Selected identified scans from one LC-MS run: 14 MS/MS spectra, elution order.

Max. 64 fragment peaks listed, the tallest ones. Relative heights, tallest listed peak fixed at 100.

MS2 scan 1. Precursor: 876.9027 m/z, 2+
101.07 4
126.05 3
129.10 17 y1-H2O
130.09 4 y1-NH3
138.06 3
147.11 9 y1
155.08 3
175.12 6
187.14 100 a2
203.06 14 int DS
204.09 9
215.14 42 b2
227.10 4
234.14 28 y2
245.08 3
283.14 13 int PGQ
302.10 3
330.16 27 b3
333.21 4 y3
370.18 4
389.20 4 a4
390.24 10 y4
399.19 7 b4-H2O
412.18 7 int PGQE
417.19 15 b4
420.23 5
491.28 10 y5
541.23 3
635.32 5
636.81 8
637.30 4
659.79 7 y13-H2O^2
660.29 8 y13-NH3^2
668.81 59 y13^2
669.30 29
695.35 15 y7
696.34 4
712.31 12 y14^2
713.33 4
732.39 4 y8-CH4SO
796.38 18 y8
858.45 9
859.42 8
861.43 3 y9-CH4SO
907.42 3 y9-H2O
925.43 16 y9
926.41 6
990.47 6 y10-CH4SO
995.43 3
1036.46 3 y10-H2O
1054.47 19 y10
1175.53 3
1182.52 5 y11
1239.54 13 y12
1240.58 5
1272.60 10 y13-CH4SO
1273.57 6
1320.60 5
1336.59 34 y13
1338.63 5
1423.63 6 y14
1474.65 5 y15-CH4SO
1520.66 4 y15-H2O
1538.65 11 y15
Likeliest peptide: TIDSPGQEETGM[Oxidation]TGVSK
Certainty: secure
PTMs: oxidation on M12; Calculated monoisotopic mass: 1751.7884 Da

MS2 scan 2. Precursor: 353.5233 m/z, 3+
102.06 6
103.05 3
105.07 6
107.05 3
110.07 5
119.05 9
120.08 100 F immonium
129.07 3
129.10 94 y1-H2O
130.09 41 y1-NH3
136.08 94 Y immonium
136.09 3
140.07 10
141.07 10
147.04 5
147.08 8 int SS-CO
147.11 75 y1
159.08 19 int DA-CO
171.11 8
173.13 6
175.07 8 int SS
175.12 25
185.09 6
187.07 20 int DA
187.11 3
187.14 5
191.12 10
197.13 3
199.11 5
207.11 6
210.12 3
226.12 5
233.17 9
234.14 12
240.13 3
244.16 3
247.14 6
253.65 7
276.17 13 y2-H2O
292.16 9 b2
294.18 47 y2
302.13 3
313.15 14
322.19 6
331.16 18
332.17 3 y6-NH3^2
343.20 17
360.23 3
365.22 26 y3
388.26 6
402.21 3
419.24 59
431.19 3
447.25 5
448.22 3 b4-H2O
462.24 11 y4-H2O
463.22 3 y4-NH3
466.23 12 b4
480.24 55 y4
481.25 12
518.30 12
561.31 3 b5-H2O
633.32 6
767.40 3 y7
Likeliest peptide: YKSSLDAFK
Certainty: secure
PTMs: none; Calculated monoisotopic mass: 1057.5444 Da; Protein match: ADP,ATP carrier protein 1, mitochondrial (AAC1, P31167)

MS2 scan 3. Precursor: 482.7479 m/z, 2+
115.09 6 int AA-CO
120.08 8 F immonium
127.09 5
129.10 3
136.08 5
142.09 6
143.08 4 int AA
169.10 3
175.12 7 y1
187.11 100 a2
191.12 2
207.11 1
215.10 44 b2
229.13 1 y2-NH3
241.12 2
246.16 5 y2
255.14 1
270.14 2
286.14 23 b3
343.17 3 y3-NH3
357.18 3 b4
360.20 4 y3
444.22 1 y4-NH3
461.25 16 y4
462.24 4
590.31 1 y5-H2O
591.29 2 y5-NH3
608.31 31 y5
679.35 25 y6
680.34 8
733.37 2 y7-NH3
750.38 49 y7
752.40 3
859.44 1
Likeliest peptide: DVAAFTNAR
Certainty: secure
PTMs: none; Calculated monoisotopic mass: 963.4774 Da

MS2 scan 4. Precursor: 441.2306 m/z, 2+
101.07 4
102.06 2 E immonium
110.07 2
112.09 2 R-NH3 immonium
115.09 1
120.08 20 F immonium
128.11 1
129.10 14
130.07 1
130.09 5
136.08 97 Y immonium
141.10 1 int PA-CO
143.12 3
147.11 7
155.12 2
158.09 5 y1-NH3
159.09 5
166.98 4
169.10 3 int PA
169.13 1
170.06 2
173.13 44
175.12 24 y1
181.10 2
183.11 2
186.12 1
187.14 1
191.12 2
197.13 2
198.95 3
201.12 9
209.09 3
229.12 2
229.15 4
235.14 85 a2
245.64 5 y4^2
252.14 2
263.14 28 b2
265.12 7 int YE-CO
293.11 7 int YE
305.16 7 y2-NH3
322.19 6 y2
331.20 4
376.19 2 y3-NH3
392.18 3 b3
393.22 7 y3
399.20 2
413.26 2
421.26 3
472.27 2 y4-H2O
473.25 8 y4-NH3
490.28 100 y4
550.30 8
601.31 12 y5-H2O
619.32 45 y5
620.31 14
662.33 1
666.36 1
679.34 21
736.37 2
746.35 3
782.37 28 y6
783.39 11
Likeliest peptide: VYEPAFR
Certainty: secure
PTMs: none; Calculated monoisotopic mass: 880.4443 Da

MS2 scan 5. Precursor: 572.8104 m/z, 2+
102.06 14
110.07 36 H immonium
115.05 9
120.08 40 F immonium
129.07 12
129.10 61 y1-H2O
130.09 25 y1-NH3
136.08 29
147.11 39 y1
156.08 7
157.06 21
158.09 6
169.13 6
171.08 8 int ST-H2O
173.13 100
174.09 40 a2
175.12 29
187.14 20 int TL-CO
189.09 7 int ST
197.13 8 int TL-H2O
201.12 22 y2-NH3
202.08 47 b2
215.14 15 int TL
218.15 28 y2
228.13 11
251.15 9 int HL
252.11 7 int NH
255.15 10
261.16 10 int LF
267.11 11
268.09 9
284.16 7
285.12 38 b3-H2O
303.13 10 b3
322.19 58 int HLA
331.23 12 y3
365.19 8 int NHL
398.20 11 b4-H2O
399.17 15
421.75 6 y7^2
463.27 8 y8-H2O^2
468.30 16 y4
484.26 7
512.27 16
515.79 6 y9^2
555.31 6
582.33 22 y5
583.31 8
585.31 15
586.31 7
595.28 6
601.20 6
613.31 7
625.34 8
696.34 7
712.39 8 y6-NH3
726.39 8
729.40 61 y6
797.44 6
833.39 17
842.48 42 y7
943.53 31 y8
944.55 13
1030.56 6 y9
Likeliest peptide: NSTLFNHLAK
Certainty: secure
PTMs: none; Calculated monoisotopic mass: 1143.6037 Da

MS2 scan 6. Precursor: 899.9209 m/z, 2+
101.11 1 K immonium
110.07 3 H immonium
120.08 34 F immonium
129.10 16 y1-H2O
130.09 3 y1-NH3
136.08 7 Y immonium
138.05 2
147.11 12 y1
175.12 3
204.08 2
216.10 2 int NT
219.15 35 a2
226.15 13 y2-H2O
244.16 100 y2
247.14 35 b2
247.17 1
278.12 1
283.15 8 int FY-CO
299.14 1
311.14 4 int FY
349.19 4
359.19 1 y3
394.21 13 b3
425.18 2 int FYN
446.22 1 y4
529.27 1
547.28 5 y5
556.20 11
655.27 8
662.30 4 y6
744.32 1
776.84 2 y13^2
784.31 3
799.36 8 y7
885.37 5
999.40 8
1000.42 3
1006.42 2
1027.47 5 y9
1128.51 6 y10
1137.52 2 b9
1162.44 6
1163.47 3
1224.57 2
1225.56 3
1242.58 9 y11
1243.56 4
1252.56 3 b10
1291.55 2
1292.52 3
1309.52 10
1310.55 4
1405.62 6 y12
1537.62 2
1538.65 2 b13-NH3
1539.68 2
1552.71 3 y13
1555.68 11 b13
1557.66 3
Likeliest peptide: FVFYNTEVHDTSDPK
Certainty: secure
PTMs: none; Calculated monoisotopic mass: 1797.8210 Da; Protein match: DnaJ protein ERDJ3A (ERDJ3A, Q9SR96)

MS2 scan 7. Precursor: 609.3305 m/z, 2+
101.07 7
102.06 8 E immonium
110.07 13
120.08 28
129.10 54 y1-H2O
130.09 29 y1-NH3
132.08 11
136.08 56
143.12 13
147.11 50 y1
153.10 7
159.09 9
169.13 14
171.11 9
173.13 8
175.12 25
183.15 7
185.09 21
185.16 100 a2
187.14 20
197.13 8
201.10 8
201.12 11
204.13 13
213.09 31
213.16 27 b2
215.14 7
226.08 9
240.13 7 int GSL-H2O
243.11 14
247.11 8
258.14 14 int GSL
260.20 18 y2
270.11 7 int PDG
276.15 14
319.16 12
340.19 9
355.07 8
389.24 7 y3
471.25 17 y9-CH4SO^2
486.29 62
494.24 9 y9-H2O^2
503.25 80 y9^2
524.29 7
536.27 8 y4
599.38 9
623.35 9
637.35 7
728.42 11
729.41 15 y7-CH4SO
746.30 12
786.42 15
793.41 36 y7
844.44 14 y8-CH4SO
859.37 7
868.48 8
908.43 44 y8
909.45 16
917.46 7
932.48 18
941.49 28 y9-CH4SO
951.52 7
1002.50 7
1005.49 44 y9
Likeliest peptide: VLPDGSLM[Oxidation]EIK
Certainty: secure
PTMs: oxidation on M8; Calculated monoisotopic mass: 1216.6373 Da

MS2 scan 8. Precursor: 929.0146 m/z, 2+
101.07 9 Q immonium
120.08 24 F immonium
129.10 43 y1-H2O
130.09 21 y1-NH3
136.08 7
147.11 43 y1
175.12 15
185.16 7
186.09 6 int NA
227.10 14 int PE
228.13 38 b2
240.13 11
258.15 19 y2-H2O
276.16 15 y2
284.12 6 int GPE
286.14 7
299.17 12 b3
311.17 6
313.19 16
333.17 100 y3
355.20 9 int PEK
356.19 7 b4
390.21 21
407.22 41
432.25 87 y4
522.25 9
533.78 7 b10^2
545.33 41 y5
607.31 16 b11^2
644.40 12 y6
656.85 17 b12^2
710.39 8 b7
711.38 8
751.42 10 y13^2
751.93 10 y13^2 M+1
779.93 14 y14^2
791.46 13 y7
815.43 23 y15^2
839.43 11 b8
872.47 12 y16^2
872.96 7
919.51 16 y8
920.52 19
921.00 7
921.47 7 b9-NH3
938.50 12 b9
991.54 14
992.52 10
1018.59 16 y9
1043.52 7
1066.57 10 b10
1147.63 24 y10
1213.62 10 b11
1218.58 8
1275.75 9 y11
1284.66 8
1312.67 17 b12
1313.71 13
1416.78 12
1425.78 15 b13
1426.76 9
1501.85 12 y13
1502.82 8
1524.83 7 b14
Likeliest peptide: LNAGPEKEVQFVIVGEK
Certainty: secure
PTMs: none; Calculated monoisotopic mass: 1856.0044 Da

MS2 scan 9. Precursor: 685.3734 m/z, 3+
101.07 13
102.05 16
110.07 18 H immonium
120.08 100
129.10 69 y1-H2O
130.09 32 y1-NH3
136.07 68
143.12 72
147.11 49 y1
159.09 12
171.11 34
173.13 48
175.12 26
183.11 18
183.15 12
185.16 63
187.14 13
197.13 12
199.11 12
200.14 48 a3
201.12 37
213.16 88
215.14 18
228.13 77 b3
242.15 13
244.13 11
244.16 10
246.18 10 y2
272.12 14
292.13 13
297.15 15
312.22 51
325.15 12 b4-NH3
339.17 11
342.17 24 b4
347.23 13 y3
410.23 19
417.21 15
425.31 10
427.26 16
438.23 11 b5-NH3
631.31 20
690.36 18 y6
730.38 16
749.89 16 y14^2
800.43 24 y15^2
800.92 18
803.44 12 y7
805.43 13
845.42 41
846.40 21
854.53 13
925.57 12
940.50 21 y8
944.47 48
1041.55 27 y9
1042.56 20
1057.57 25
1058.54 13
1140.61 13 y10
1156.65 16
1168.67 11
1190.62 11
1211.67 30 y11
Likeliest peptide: GGINLTSTVAVTHLDLDTVK
Certainty: secure
PTMs: none; Calculated monoisotopic mass: 2053.1055 Da; Protein match: Developmentally-regulated G-protein 3 (DRG3, Q9SVA6)

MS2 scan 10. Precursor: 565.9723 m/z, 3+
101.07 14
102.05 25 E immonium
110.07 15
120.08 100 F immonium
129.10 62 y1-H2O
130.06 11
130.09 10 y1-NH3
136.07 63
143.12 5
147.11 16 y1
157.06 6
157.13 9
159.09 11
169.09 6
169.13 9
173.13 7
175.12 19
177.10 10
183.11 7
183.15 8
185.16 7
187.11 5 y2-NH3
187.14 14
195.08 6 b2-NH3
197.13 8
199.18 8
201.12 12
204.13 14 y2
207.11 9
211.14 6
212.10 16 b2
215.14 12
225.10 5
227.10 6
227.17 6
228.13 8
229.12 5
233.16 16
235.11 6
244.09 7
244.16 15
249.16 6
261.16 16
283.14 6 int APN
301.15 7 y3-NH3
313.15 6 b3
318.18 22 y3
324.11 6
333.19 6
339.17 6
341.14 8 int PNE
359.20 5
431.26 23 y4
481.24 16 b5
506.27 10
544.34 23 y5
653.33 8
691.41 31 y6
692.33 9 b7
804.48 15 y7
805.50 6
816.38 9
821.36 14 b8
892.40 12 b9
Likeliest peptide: NPTPAPNEALFLLNGK
Certainty: secure
PTMs: none; Calculated monoisotopic mass: 1694.8992 Da

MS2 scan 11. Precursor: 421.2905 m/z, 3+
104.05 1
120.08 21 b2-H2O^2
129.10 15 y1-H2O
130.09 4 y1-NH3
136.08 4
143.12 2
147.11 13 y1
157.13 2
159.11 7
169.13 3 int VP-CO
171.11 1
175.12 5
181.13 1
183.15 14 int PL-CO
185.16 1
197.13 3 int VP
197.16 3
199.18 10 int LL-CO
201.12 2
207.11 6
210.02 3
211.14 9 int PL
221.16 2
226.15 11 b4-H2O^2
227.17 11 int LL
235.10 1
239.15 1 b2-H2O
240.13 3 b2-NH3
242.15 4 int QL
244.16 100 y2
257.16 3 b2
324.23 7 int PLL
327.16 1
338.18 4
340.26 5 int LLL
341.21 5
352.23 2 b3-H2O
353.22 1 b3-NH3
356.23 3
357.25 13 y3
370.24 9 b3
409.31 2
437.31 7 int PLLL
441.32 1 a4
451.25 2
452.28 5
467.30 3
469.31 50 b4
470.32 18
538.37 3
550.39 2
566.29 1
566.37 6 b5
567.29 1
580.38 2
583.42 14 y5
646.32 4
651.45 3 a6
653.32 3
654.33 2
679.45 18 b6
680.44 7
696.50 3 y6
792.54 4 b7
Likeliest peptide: KQLVPLLLIPK
Certainty: secure
PTMs: none; Calculated monoisotopic mass: 1260.8533 Da

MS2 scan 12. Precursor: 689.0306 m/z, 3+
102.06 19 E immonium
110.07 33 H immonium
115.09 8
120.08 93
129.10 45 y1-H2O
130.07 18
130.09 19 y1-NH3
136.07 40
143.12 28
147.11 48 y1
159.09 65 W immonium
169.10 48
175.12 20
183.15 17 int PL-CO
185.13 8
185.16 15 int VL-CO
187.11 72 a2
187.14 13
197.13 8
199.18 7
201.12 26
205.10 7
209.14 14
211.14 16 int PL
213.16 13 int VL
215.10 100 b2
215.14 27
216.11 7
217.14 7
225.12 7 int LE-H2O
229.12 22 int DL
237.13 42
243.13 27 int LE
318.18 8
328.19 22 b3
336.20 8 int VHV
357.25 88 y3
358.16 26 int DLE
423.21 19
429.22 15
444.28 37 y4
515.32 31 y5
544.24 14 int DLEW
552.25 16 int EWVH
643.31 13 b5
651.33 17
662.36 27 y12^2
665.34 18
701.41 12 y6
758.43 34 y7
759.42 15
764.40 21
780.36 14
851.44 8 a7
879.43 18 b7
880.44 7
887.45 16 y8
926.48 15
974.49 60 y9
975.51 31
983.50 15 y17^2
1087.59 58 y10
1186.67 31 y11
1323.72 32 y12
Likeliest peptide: VDLEWVHVLSEGWASPLK
Certainty: secure
PTMs: none; Calculated monoisotopic mass: 2064.0680 Da

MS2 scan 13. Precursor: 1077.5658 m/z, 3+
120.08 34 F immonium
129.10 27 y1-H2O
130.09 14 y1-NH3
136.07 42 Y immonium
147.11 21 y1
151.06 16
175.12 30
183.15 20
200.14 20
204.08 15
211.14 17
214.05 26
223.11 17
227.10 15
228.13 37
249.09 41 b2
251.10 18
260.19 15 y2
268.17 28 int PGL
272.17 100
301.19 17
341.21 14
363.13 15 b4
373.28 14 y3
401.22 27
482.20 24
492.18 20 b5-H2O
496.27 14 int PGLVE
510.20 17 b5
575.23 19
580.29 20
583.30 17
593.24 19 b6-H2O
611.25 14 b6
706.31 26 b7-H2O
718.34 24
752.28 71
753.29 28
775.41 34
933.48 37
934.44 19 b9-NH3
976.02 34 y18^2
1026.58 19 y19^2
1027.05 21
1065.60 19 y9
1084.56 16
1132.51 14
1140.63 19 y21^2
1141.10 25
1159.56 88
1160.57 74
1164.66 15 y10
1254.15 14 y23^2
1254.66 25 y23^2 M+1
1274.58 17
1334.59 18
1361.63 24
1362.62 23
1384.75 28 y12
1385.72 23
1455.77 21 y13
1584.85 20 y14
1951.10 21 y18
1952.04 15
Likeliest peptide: TM[Oxidation]GGFTINIIDTPGLVEAGYVNHQALELIK
Certainty: secure
PTMs: oxidation on M2; Calculated monoisotopic mass: 3229.6693 Da

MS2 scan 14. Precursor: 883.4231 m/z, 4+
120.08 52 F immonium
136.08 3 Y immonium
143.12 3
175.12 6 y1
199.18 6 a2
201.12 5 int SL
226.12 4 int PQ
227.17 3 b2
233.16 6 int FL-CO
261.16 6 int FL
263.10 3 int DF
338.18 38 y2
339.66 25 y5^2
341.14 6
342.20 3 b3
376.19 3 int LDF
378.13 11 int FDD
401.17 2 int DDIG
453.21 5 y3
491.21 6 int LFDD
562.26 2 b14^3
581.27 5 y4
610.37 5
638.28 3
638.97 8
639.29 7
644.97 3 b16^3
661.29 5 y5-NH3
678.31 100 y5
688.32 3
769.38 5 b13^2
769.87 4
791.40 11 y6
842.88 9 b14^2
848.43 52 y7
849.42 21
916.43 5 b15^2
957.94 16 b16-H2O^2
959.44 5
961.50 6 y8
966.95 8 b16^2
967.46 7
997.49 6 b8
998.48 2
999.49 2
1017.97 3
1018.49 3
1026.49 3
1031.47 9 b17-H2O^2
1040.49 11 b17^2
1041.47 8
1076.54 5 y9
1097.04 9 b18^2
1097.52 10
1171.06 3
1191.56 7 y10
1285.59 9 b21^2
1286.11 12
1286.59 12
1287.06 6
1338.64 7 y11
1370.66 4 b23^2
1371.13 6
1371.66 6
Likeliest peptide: ILDFFSHHPESLNM[Oxidation]FTFLFDDIGIPQDYR
Certainty: secure
PTMs: oxidation on M14; Calculated monoisotopic mass: 3529.6653 Da

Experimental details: The sample was prepared from Arabidopsis thaliana. The study asks how heat stress changes the nuclear proteome of Arabidopsis seedlings. Nuclei were isolated from 15-day-old Col-0 seedlings at 22 °C, after 37 °C for 4 h or 24 h, and after 24 h recovery at 22 °C, with three biological replicates each, and analysed by label-free quantification. The sample: strain: Col-0; material: seedling nuclei; time: 15-day-old seedlings; medium: MS medium with 1% sucrose; extract: nuclear protein extract. Protein cleavage by trypsin. The instrument used was Q Exactive Plus.